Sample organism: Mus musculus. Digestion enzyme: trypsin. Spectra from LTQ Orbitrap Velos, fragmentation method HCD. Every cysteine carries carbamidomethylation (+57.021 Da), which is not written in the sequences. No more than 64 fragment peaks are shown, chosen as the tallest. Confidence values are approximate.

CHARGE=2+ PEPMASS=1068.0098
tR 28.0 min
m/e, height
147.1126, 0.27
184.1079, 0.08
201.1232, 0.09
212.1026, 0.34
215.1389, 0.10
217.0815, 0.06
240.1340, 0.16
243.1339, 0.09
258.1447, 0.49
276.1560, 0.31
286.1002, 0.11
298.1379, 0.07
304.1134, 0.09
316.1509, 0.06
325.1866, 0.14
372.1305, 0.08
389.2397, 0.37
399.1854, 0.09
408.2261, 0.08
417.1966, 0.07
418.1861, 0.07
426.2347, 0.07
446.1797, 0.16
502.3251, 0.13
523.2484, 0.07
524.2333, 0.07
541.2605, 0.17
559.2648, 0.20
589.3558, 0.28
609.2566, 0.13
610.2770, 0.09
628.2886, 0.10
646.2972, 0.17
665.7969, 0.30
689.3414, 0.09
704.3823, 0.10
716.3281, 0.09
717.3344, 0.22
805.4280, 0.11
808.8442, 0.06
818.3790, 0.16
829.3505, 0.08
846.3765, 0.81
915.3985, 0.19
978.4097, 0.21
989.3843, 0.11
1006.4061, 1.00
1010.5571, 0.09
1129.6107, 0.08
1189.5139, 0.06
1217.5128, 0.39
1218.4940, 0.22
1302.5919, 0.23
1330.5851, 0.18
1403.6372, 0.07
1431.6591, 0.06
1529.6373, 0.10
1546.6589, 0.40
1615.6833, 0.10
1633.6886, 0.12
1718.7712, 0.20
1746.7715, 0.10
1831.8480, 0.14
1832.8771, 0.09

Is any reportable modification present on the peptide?
No modification to report.

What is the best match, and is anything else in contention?
* RCELSAECPNLTDSLLEK 99%

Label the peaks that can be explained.
y1 (147.1126), internal PN-CO (184.1079), internal LS (201.1232), internal PN (212.1026), internal LT (215.1389), internal TD (217.0815), internal EL (243.1339), y2-H2O (258.1447), y2 (276.1560), internal DSL-H2O (298.1379), internal TDS (304.1134), internal DSL (316.1509), internal PNL (325.1866), internal CPN (372.1305), y3 (389.2397), internal LTDS (417.1966), a3 (418.1861), internal PNLT (426.2347), b3 (446.1797), y4 (502.3251), b4-H2O (541.2605), b4 (559.2648), y5 (589.3558), b10(2+) (609.2566), b5-H2O (628.2886), b5 (646.2972), b11(2+) (665.7969), a6 (689.3414), y6 (704.3823), b12(2+) (716.3281), b6 (717.3344), y7 (805.4280), b14-NH3(2+) (808.8442), a7 (818.3790), b7-NH3 (829.3505), b7 (846.3765), a8 (978.4097), b8-NH3 (989.3843), b8 (1006.4061), y10 (1129.6107), a10 (1189.5139), b10 (1217.5128), a11 (1302.5919), b11 (1330.5851), b13-NH3 (1529.6373), b13 (1546.6589), b14-H2O (1615.6833), b14 (1633.6886), a15 (1718.7712), b15 (1746.7715)